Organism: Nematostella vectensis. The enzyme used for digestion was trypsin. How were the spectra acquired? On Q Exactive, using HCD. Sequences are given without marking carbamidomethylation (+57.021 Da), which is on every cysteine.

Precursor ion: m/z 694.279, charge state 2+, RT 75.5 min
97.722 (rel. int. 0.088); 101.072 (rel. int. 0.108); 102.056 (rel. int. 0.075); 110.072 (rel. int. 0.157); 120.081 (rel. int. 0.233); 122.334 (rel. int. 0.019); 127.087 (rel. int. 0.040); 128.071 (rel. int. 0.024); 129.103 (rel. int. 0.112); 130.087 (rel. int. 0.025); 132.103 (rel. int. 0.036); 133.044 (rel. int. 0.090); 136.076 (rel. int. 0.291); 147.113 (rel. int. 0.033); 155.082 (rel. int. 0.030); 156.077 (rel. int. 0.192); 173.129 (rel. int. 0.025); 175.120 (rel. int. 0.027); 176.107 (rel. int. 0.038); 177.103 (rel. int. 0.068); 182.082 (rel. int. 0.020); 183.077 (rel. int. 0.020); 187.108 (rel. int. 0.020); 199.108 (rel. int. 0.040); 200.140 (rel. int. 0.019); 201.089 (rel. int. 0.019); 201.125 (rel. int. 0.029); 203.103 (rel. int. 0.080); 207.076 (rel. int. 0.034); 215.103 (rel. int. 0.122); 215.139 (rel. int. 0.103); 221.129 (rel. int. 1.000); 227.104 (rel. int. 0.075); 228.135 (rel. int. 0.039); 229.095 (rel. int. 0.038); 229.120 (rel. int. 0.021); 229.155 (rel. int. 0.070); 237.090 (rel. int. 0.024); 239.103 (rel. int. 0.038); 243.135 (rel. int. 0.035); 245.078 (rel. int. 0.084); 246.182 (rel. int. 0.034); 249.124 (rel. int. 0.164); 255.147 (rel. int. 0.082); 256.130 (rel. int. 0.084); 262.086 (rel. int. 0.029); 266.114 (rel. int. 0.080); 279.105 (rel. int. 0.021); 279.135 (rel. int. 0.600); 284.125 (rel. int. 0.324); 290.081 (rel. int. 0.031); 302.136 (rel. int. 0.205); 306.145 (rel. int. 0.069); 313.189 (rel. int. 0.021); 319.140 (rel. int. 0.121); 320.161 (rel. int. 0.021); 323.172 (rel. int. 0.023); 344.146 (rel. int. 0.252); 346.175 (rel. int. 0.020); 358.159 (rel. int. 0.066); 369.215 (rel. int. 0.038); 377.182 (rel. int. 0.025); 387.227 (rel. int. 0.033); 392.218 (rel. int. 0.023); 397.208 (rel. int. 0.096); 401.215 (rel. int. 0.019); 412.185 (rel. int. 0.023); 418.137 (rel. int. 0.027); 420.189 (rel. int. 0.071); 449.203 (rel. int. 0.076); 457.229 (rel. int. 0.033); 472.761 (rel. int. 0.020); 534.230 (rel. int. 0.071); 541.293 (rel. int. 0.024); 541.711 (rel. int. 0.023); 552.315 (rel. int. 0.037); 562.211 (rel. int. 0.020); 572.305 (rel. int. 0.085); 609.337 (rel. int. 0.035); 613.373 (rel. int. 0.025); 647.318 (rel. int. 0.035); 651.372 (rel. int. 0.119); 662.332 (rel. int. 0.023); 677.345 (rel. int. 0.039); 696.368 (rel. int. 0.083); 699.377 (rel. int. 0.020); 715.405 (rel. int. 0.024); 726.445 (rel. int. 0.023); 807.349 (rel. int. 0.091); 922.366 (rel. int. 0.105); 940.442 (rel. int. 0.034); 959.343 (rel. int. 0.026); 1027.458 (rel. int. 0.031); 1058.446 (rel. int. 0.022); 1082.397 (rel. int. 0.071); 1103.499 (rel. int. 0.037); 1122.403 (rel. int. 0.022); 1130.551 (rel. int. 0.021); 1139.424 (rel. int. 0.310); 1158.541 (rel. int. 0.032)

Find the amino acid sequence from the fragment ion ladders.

Precursor: m/z 694.279; charge: 2+; neutral mass: 1386.543 Da.

y series, read from the C-terminus, starting from water plus a proton (19.018):
y1 182.082: +163.064 = Y
y2 319.140: +137.058 = H
y3 420.189: +101.049 = T
y4 534.230: +114.041 = N
y5 647.318: +113.088 = L/I
y6 807.349: +160.031 = C(+57.02)
y7 922.366: +115.017 = D
y8 1082.397: +160.031 = C(+57.02)
y9 1139.424: +57.027 = G
What remains between the final y ion and the whole peptide (MH+)? 248.13 = a gap consistent with F + T

The b-ion series, read from the N-terminus, with a start of 1.007 (one proton):
b2 249.124: +248.117 = a gap consistent with F + T
b3 306.145: +57.021 = G

Sequence with mass gaps: <248.117>GCDCLNTHY. Leu and Ile weigh the same, so both are written L.

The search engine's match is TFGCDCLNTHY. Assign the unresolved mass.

TF accounts for the 248.117 gap (calc. 248.116).
Calculated mass 1386.533 Da; observed 1386.543 Da.

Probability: 99%
Fragment ions: 221.13: a2+ | 1139.42: y9+ | 136.08: immonium Y | 120.08: immonium F | 249.12: b2+ | 110.07: immonium H | 319.14: y2+ | 922.37: y7+ | 807.35: y6+ | 133.04: immonium C(cam) | 534.23: y4+ | 420.19: y3+ | 1082.40: y8+ | 306.15: b3+ | 647.32: y5+ | 541.71: y8++ | 1122.40: y9-NH3+ | 182.08: y1+